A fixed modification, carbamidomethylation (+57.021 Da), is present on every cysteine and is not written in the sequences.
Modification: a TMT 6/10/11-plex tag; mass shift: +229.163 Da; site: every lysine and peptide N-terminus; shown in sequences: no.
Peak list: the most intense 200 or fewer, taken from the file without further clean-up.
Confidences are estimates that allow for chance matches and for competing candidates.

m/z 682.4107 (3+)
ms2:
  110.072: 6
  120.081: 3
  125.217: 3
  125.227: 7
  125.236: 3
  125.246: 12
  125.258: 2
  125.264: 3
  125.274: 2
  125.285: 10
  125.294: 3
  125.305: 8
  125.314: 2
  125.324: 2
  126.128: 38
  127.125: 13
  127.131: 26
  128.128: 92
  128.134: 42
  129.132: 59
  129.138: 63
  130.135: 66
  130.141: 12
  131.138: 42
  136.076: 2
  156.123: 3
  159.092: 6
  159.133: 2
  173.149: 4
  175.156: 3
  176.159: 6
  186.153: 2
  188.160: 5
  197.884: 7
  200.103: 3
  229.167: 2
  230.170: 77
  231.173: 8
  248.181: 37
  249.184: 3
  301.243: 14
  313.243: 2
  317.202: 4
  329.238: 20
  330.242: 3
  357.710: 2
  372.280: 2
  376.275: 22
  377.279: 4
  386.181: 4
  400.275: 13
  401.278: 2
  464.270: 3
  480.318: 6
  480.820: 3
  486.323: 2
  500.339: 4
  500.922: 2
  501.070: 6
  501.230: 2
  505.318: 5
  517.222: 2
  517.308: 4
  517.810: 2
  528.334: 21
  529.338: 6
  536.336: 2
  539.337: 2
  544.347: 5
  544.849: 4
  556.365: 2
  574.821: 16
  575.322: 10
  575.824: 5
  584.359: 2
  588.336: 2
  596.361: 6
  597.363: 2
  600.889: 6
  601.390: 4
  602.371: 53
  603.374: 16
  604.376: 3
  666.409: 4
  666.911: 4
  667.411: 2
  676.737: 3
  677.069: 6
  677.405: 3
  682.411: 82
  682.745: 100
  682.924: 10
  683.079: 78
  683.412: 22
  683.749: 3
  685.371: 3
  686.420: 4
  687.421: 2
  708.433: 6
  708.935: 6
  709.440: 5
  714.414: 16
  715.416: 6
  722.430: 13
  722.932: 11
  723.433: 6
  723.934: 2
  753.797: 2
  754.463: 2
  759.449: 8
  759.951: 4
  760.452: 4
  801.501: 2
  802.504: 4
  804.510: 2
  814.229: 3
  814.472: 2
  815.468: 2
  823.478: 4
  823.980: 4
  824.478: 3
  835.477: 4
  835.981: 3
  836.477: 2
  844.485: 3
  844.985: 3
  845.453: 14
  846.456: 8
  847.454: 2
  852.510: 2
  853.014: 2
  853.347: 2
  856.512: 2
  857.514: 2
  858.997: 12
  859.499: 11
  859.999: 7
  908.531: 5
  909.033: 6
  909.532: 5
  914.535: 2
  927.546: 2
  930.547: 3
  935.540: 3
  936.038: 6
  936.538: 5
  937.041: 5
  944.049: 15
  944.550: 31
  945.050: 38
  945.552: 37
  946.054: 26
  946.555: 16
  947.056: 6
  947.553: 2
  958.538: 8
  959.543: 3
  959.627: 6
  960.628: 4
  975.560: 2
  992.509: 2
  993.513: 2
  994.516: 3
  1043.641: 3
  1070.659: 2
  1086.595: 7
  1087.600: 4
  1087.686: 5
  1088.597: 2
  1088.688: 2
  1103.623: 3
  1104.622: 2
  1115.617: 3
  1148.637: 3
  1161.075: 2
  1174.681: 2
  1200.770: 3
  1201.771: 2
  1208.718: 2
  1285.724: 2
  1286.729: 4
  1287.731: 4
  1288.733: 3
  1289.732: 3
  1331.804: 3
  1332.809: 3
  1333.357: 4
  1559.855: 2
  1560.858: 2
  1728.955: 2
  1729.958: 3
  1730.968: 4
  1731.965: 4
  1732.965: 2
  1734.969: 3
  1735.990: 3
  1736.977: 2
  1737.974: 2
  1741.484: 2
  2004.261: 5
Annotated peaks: y1 376.275; y2 505.318; y3 602.371; y4 959.627; y4^2 480.318; y5 1087.686; y5^2 544.347; y6 1200.770; y6^2 600.889; y7 1331.804; y7^2 666.409; y8^2 759.449; y9^2 823.478; y10^2 858.997; b1 329.238; b2 400.275; b3 528.334; b4 714.414; b5 845.453; b6 958.538; b7 1086.595; b8^2 722.430; b10^2 835.477; y3-H2O 584.359; y5-NH3 1070.659; y9-H2O^2 814.472; a1 301.243; a2 372.280; a3 500.339; a4 686.420; a6 930.547; parent-NH3^3 676.737; parent^3 682.411; AQ internal 200.103; AQW internal 386.181; QK internal 486.323; AQWM internal 517.222; Imm-W 159.092; tag ion 230.170; reporter ion 126.128; reporter ion 127.125; reporter ion 127.131; reporter ion 128.128; reporter ion 128.134; reporter ion 129.132; reporter ion 129.138; reporter ion 130.135; reporter ion 130.141; reporter ion 131.138; tag ion isotope 231.173; b1 isotope 330.242; y1 isotope 377.279; b2 isotope 401.278; y4^2 isotope 480.820; b3 isotope 529.338; y5^2 isotope 544.849; y6^2 isotope 601.390; y3 isotope 603.374; y3 2nd isotope 604.376; y7^2 isotope 666.911; y7^2 2nd isotope 667.411; parent-NH3^3 isotope 677.069; parent-NH3^3 2nd isotope 677.405; parent^3 isotope 682.745; parent^3 2nd isotope 683.079; parent^3 3rd isotope 683.412; a4 isotope 687.421; b4 isotope 715.416; b8^2 isotope 722.932; b8^2 2nd isotope 723.433; b8^2 3rd isotope 723.934; y8^2 isotope 759.951; y8^2 2nd isotope 760.452; y9^2 isotope 823.980; y9^2 2nd isotope 824.478; b10^2 isotope 835.981; b10^2 2nd isotope 836.477; b5 isotope 846.456; b5 2nd isotope 847.454; y10^2 isotope 859.499; y10^2 2nd isotope 859.999; b6 isotope 959.543; y4 isotope 960.628; b7 isotope 1087.600; b7 2nd isotope 1088.597; y5 isotope 1088.688; y6 isotope 1201.771; y7 isotope 1332.809
First choice: VAQWMIQKPEK
Assignment confidence: 99%
Mods: only the fixed ones
Formula: C86[13C]12H160N19[15N]3O22S
Precursor error: -0.4 ppm
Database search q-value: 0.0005
Protein: adenosine kinase (ADK, A0A8C5FRT5)
Location: 107-117
Organism: Gadus morhua
Precursor neutral mass: 2044.210 Da
Stretches of unproven order: none

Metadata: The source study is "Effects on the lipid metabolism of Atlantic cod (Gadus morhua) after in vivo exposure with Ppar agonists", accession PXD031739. Sampled organism(s): Gadus morhua. Sample details: material: liver. Protease: trypsin. Acquired on Q Exactive with HCD.